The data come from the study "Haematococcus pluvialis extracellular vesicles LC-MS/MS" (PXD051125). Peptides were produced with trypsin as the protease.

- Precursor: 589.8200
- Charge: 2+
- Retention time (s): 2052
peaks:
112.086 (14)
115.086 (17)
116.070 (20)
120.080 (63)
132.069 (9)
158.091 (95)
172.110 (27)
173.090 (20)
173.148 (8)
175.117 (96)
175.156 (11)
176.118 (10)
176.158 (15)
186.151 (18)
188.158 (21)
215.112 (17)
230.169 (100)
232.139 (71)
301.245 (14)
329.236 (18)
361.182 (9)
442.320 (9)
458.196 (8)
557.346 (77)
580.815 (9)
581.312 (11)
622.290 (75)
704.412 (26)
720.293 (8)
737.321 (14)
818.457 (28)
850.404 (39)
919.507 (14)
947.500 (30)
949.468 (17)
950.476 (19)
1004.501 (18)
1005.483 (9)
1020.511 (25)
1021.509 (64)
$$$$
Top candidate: [+229.1629]-VIDFNEGR, 0.99
PTMs: a TMT 6/10/11-plex tag on the N-terminus | Intensity explained: 72% | Bonds covered: 7 of 7 | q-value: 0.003 | Measured neutral mass: 1177.625 Da | Cleavage: one end was not made by the enzyme | Order taken from the database: none
Annotated peaks:
ion	m/z
imm(R-NH3)	112.086
imm(F)	120.080
y1-NH3	158.091
y1	175.117
y2-NH3	215.112
tag ion	230.169
y2	232.139
a1	301.245
b1	329.236
y3	361.182
b2	442.320
y4-NH3	458.196
b3	557.346
prec-H2O++	580.815
prec-NH3++	581.312
y5	622.290
b4	704.412
y6-NH3	720.293
y6	737.321
b5	818.457
y7	850.404
a6	919.507
b6	947.500